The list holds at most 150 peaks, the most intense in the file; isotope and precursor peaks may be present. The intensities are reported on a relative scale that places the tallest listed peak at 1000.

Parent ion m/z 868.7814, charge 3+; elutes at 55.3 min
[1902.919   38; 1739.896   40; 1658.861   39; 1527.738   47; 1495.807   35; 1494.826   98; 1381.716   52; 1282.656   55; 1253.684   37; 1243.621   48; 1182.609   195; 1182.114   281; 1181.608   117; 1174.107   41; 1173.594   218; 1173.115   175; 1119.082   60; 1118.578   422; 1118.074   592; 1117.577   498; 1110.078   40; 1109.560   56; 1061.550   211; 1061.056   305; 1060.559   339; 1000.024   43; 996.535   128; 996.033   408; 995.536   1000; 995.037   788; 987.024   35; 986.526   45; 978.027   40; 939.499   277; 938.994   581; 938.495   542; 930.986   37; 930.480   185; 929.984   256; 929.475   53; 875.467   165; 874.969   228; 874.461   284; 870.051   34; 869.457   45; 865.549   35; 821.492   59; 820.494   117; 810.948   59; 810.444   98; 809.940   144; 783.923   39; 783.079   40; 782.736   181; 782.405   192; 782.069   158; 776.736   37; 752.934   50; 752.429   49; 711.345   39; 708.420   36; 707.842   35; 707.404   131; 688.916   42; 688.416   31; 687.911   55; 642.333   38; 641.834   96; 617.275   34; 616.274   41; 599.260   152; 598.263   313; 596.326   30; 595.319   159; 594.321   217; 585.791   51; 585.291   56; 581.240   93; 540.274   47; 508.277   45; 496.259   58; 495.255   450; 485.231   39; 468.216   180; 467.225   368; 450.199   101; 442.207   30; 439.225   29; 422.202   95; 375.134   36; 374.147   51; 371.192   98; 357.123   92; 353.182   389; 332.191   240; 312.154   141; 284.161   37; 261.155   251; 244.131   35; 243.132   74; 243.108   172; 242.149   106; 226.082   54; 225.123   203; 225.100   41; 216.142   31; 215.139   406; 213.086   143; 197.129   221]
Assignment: ELQNMLQEDELRDAVLLVYANK, 99%
Chemical formula: C113H186N30O38S | Precursor mass error: -1.6 ppm | Explained intensity: 79% | Backbone bonds with an ion: 15 of 21 | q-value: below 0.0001 | Source protein: ADP-ribosylation factor (NEZAVI_LOCUS2091, A0A9P0E9H6) | Protein positions: 106-127 | Species: Nezara viridula | Precursor neutral mass: 2603.322 Da
Identified fragments: 215.14: a2, 216.14: a2+i, 225.12: b2-H2O, 242.15: LQ internal, 243.11: QN internal, 243.13: b2, 244.13: y2-NH3, 261.16: y2, 332.19: y3, 353.18: b3-H2O, 371.19: b3, 374.15: QNM internal, 467.23: b4-H2O, 468.22: b4-NH3, 485.23: b4, 495.26: y4, 496.26: y4+i, 594.32: y5, 595.32: y5+i, 596.33: y5+2i, 598.26: b5-H2O, 599.26: b5-H2O+i, 616.27: b5, 687.91: y12^2, 688.42: y12^2+i, 688.92: y12^2+2i, 707.40: y6, 711.35: b6-H2O, 752.43: y13^2, 752.93: y13^2+i, 809.94: y14^2, 810.44: y14^2+i, 810.95: y14^2+2i, 820.49: y7, 821.49: y7+i, 874.46: y15^2, 874.97: y15^2+i, 875.47: y15^2+2i, 929.48: y16-H2O^2, 929.98: y16-NH3^2, 930.48: y16-NH3^2+i, 930.99: y16-NH3^2+2i, 938.50: y16^2, 938.99: y16^2+i, 939.50: y16^2+2i, 986.53: y17-NH3^2, 987.02: y17-NH3^2+i, 995.04: y17^2, 995.54: y17^2+i, 996.03: y17^2+2i, 996.54: y17^2+3i, 1060.56: y18^2, 1061.06: y18^2+i, 1061.55: y18^2+2i, 1117.58: y19^2, 1118.07: y19^2+i, 1118.58: y19^2+2i, 1119.08: y19^2+3i, 1181.61: y20^2, 1182.11: y20^2+i, 1182.61: y20^2+2i

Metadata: Origin (species): Nezara viridula. Salivary gland proteomes of two phytophagous stink bugs, the invasive brown marmorated stink bug and the native southern green stink bug, were characterised by LC-MS/MS to compare salivary protein functions relevant to plant-insect interactions. This part of the dataset holds the southern green stink bug sample. Proteolytic enzyme: trypsin. Mass spectrometer used: Q Exactive Plus.